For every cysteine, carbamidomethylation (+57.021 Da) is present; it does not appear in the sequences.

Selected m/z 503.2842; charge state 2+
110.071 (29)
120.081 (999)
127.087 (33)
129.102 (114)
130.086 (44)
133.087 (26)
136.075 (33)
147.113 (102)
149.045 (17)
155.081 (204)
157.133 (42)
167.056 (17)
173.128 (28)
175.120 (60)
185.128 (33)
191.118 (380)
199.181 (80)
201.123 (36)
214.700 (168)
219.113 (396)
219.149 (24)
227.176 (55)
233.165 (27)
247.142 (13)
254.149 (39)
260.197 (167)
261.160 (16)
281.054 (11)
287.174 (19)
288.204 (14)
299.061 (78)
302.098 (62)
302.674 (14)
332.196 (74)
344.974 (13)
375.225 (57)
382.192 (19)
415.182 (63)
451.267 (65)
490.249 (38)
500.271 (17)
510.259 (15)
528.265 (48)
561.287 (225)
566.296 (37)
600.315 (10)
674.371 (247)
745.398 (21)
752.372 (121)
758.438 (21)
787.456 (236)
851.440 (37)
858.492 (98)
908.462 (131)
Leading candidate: FALLADDLK
Match confidence: high
Chemical formula: C47H76N10O14 | Theoretical neutral mass: 1004.5542 Da | Precursor error: -0.4 ppm | Protein match: Glutaredoxin-dependent peroxiredoxin (LOC100834317, I1HQB6) | Residues: 130-138 | Species: Brachypodium distachyon | Observed mass: 1004.554 Da
Labelled peaks: 120.081 imm(F), 129.102 y1-H2O, 130.086 y1-NH3, 147.113 y1, 157.133 AL-CO internal, 185.128 AL internal, 191.118 a2, 199.181 LL-CO internal, 219.113 b2, 227.176 LL internal, 260.197 y2, 302.098 ADD internal, 332.196 b3, 375.225 y3, 415.182 LADD internal, 490.249 y4, 561.287 y5, 674.371 y6, 787.456 y7, 858.492 y8

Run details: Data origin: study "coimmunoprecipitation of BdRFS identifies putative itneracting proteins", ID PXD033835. The biological source of the sample is Brachypodium distachyon. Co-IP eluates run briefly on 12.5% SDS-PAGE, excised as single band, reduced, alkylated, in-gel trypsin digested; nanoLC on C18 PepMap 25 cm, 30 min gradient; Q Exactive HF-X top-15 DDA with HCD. The sample: material: leaf; health: healthy; extract: co-immunoprecipitation eluate, in-gel trypsin digest. Protease used: trypsin. Peaks come from MaxQuant's processed lists, in which most multiply charged fragments are given as 1+.